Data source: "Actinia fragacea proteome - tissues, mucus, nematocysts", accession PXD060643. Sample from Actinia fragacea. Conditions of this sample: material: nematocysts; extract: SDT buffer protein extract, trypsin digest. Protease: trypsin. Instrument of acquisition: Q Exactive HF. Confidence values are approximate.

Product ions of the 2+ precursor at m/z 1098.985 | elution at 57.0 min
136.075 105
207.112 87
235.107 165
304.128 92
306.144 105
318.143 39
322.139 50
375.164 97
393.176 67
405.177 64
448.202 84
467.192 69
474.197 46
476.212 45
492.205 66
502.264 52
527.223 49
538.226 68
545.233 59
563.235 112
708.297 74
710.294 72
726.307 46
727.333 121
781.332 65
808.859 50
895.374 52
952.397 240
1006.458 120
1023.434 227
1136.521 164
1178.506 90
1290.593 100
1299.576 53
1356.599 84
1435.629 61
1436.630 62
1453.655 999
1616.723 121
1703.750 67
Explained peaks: 448.202 -> y4; 563.235 -> y5 +D; 710.294 -> y6 +F; 781.332 -> y7 +A; 895.374 -> y8 +N; 952.397 -> y9 +G; 1023.434 -> y10 +A; 1136.521 -> y11 +L; 1299.576 -> y12 +Y; 1356.599 -> y13 +G; 1453.655 -> y14 +P; 727.333 -> y14++; 1616.723 -> y15 +Y; 808.859 -> y15++; 1703.750 -> y16 +S; 235.107 -> b2 +AY; 306.144 -> b3 +A; 393.176 -> b4 +S; 1435.629 -> y14-H2O; 1436.630 -> y14-NH3; 375.164 -> b4-H2O; 476.212 -> b5-H2O; 726.307 -> b7-H2O; 207.112 -> a2; 304.128 -> int. YAS-H2O; 318.143 -> int. YPG; 322.139 -> int. YAS; 405.177 -> int. SYPG; 502.264 -> int. PGYLA; 136.075 -> Y immonium
Best match: AYASTSYPGYLAGNAFDGDEK
Estimated probability: 99%
Calculated monoisotopic mass: 2195.9647 Da
Matched intensity: 83%
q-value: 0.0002
Protein match: Uncharacterized protein LOC116303434 isoform X1 (LOC116303434, A0A6P8IP60)
Position in protein: 357-377
Observed mass: 2195.955 Da
Order not fixed by the main ion series: A1-Y2, G18-K21